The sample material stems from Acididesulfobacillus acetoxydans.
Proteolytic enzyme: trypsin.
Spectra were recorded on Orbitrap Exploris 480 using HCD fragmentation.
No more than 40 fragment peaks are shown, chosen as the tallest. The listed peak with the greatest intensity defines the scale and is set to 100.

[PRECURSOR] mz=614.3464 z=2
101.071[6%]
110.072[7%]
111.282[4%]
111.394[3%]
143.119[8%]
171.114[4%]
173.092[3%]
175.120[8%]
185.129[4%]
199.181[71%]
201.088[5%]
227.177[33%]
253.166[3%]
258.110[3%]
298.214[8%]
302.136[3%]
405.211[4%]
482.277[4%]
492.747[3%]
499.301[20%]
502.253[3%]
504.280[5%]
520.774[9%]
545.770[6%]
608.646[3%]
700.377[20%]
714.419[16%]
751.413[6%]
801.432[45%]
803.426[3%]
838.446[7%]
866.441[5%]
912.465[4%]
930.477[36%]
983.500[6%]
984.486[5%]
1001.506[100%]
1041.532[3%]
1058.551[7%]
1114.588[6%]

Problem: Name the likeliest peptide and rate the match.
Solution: {"IIAETSNPNLR": "90%"}

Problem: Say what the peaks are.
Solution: int. AE-CO 173.092, y1+ 175.120, int. IA 185.129, a2+ 199.181, int. AE 201.088, b2+ 227.177, b3+ 298.214, int. AET 302.136, y4-NH3+ 482.277, y9-NH3++ 492.747, y4+ 499.301, y6+ 700.377, y7+ 801.432, y8-H2O+ 912.465, y8+ 930.477, y9-H2O+ 983.500, y9-NH3+ 984.486, y9+ 1001.506, y10+ 1114.588

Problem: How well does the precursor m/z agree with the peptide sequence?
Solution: With a calculated m/z of 614.3382, the error comes to +13.3 ppm.

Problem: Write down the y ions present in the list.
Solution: y1, y4, y6, y7, y8, y9 and y10.

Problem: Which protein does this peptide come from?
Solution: Coat F domain (DEACI_2870, A0A8S0XYI2), residues 24 to 34.

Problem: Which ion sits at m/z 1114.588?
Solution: m/z 1114.588: y10+, the last 10 residues (IAETSNPNLR), charge 1+.